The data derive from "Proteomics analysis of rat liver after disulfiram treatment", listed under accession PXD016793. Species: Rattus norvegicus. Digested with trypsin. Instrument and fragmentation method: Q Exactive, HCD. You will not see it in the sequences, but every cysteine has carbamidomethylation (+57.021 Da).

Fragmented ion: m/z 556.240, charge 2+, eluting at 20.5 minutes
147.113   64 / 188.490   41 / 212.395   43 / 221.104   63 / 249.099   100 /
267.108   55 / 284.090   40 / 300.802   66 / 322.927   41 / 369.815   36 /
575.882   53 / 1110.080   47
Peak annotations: 147.113 (y1 +K); 267.108 (b2 +EH); 249.099 (b2-H2O)
Best hit: EHM(+15.99)ETYGTK - 90%
Modified residues: oxidation on M3; Monoisotopic mass: 1110.4652 Da; Cleavages seen: 2 of 8